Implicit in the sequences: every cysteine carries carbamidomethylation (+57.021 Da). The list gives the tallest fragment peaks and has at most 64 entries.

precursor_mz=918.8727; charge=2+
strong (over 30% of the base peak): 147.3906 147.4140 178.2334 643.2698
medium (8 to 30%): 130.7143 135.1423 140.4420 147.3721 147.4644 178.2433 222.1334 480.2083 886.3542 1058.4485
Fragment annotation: {"480.2083": "y4", "643.2698": "y5 +Y", "886.3542": "y7 +DQ", "1058.4485": "y9 +AT"}
Best hit: GSQGM(ox)STNATDQYDMSK (prob. 0.90)
Chemical formula: C71H113N21O32S2
Monoisotopic mass: 1835.7302 Da
Error: +0.4 ppm
Backbone bonds with an ion: 4 of 16
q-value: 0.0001
Precursor neutral mass: 1835.731 Da

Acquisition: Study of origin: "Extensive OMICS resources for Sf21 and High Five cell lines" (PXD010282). The study covers Spodoptera frugiperda and Trichoplusia ni. Experimental condition: strain: High Five; material: cells; extract: tryptic peptides, high pH reversed-phase prefractionated; method: MaxQuant Andromeda peak list, HCD FTMS. enzyme=trypsin. Peaks come from MaxQuant's processed lists, in which most multiply charged fragments are given as 1+.